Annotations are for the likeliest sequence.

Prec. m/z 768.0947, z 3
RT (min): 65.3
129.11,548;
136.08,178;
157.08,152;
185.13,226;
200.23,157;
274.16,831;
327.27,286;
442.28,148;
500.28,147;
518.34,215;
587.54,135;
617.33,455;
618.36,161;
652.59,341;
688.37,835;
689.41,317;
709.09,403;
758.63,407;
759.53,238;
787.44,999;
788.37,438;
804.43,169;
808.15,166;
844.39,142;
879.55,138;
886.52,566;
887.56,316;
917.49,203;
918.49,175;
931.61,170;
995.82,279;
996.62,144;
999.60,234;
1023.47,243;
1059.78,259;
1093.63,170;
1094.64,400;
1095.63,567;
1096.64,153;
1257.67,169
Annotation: [(274.16, "y2 +VR"), (518.34, "y4 +ED"), (617.33, "y5 +V"), (688.37, "y6 +A"), (787.44, "y7 +V"), (886.52, "y8 +V"), (999.60, "y9 +L"), (1257.67, "y11 +EE"), (995.82, "y17++"), (1059.78, "y18++ +K"), (185.13, "b2 +IA"), (442.28, "b4 +KE"), (804.43, "b7 +SQF"), (917.49, "b8 +L"), (652.59, "b11++ +KEE"), (709.09, "b12++ +L"), (758.63, "b13++ +V"), (808.15, "b14++ +V"), (618.36, "y5 isotope"), (689.41, "y6 isotope"), (788.37, "y7 isotope")]
Sequence: IAKESQFLKEELVVAVEDVR - 99%
Modifications: none | Precursor error: +1.8 ppm | Matched intensity: 64% | Cleavages seen: 13 of 19 | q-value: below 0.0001 | From protein: Catenin alpha-1 (Ctnna1, P26231) | Protein's organism: Mus musculus | Neutral mass: 2301.262 Da

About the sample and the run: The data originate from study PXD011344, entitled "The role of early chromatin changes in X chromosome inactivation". The sample was prepared from Mus musculus. Proteins were subjected to digestion with trypsin. Note that the data were acquired on Orbitrap Fusion with HCD fragmentation. The fragment scans are low resolution (about ±0.5 m/z).